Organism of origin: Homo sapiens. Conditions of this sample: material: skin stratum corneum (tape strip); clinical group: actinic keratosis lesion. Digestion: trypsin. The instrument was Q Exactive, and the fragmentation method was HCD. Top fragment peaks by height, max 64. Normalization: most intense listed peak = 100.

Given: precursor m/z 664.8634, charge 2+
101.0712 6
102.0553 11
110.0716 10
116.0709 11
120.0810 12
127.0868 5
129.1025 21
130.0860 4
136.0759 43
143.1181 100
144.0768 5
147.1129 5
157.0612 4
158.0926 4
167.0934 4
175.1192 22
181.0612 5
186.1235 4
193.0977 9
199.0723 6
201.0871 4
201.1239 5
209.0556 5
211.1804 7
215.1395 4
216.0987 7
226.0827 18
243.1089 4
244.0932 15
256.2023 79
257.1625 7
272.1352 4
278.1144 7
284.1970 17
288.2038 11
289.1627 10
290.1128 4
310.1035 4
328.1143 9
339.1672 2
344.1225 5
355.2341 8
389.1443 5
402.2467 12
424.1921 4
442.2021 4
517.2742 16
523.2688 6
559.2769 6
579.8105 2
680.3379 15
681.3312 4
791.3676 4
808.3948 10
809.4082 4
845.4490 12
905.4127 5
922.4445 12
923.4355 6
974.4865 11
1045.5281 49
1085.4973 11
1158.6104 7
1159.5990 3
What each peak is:
  175.1192 y1 +R
  288.2038 y2 +L
  845.4490 y7
  974.4865 y8 +E
  1045.5281 y9 +A
  523.2688 y9 2+
  1158.6104 y10 +I
  579.8105 y10 2+
  284.1970 b2 +[+57.0215]-LI
  355.2341 b3 +A
  158.0926 y1-NH3
  143.1181 a1
  256.2023 a2
  201.0871 int. AE
  102.0553 imm(E)
Assignment: [+57.0215]-LIAEGNKEELR
Est. probability: 70%
Precursor neutral mass: 1327.712 Da